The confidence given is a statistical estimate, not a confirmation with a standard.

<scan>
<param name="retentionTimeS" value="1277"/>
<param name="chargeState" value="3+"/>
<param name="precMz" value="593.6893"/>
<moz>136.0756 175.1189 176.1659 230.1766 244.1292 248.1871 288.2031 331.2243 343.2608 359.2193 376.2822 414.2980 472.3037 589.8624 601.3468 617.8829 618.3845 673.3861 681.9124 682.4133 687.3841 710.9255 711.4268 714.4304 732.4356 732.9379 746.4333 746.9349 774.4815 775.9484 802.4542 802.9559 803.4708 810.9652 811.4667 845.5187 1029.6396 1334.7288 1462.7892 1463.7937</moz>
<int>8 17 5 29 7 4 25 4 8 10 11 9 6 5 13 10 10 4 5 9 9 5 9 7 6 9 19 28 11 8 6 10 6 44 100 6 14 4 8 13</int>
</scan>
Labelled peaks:
y1 +R 175.1189
y2 +L 288.2031
y7++ 589.8624
y9++ +IE 710.9255
b1 +[TMT6plex]-E 359.2193
b2 +I 472.3037
b3 +E 601.3468
b4 +I 714.4304
b6++ +YK[TMT6plex] 617.8829
b7++ +Q 681.9124
b8++ +E 746.4333
b7-NH3++ 673.3861
a1 331.2243
Imm-Y 136.0756
b6++ isotope 618.3845
y9++ isotope 711.4268
b8++ isotope 746.9349
Candidate: [TMT6plex]-EIEIYK[TMT6plex]QELR
Estimated probability: 0.99
Mods: a TMT 6/10/11-plex tag on the N-terminus and a TMT 6/10/11-plex tag on K6
Chemical formula: C75[13C]8H137N17[15N]2O23
Precursor error: +6.6 ppm
Source protein: Phosphoenolpyruvate-protein phosphotransferase (ptsI, P08839)
Residues: 405-414
Species: Escherichia coli
Precursor neutral mass: 1778.046 Da
Order not fixed by the main ion series: Y5-K6

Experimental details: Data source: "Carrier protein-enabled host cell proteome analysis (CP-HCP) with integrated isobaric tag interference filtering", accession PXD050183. The sample is from Escherichia coli. Sample details: strain: DH5-alpha; material: cell lysate digest; medium: LB broth. Peptides were generated by digestion with trypsin. Fragmentation: HCD; instrument: Orbitrap Fusion.